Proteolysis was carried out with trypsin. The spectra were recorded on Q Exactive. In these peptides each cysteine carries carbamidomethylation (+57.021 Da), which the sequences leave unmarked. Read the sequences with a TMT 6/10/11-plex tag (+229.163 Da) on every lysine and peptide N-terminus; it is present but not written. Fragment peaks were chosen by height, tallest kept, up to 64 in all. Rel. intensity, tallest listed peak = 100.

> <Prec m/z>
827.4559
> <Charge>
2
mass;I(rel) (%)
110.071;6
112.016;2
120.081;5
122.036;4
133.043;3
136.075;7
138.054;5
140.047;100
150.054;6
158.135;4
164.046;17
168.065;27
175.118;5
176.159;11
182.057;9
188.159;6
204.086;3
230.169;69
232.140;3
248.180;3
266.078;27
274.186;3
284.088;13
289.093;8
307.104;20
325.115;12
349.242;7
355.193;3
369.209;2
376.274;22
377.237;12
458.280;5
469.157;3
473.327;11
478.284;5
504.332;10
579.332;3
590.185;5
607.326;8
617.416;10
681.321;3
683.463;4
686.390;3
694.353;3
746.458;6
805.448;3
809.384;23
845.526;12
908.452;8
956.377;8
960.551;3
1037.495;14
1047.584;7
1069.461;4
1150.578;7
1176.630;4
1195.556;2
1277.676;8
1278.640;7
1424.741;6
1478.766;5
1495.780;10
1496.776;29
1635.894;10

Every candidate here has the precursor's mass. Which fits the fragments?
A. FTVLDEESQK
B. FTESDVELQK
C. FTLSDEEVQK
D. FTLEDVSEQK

The answer is B. b and y ions matched in the spectrum: 8 for A, 18 for B, 8 for C and 8 for D.

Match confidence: 99%
Annotation:
- 376.274: y1
- 504.332: y2
- 617.416: y3
- 746.458: y4
- 845.526: y5
- 960.551: y6
- 1047.584: y7
- 1176.630: y8
- 1277.676: y9
- 377.237: b1
- 478.284: b2
- 607.326: b3
- 694.353: b4
- 809.384: b5
- 908.452: b6
- 1037.495: b7
- 1150.578: b8
- 1278.640: b9
- 349.242: a1
- 579.332: a3
- 120.081: imm. F
- 230.169: cleaved tag